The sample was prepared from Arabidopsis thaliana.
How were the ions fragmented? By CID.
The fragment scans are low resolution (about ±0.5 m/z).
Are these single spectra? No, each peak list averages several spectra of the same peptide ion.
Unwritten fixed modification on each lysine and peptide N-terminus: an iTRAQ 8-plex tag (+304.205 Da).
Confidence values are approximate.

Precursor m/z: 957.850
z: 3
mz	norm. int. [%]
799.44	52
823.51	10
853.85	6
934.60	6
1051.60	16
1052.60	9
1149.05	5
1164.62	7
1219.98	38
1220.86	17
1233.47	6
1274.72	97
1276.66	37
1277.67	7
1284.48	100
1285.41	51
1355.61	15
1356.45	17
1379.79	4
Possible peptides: {"ESSSQEVGGKPYYYLSVLTR": "fairly high, 90%"}
Matched intensity: 48%
Taxon: Arabidopsis thaliana
Stretches of unproven order: S2-Q5, E6-V7, G8-K10, P11-L15, S16-R20
Fragment annotation:
b10++: 799.44
b5+: 823.51
b6-H2O+: 934.60
b7+: 1051.60
b7+ isotope: 1052.60
b15++: 1149.05
y19++: 1219.98
b17-H2O++: 1233.47
y10+: 1274.72